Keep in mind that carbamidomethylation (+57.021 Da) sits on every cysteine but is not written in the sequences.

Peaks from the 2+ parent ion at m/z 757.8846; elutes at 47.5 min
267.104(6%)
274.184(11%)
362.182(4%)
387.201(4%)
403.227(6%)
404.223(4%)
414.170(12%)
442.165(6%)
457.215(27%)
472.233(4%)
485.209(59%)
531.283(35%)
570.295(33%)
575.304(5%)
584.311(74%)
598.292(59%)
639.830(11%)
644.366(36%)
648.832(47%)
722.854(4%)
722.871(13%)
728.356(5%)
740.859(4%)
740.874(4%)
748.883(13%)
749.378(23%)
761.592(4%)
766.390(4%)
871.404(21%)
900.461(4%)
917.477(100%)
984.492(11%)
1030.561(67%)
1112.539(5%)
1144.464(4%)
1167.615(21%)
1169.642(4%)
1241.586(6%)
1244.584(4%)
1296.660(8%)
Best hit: AFEHLCLLQEVR
Chance of being right: 99%
Molecular formula: C67H107N19O19S; Calculated mass: 1513.7711 Da; Precursor error: -10.9 ppm; Explained intensity: 91%; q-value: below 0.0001; Measured neutral mass: 1513.755 Da; Residues the ladder does not order: A1-F2, C6-L7, V11-R12
Fragment matches: 267.104 -> internal-EH, 274.184 -> y(2), 387.201 -> internal-LCL, 403.227 -> y(3), 414.170 -> internal-FEH, 457.215 -> a(4), 485.209 -> b(4), 531.283 -> y(4), 570.295 -> a(5), 575.304 -> y(9)-H2O++, 584.311 -> y(9)++, 598.292 -> b(5), 639.830 -> y(10)-H2O++, 644.366 -> y(5), 648.832 -> y(10)++, 748.883 -> precursor-H2O++, 749.378 -> precursor-NH3++, 871.404 -> b(7), 917.477 -> y(7), 984.492 -> b(8), 1030.561 -> y(8), 1112.539 -> b(9), 1167.615 -> y(9), 1241.586 -> b(10), 1296.660 -> y(10)

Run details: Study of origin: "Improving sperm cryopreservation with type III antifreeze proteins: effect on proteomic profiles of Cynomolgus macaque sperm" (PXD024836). Sample conditions: organism: Macaca fascicularis; material: sperm. Proteins were cut into peptides with trypsin. Source instrument: timsTOF Pro.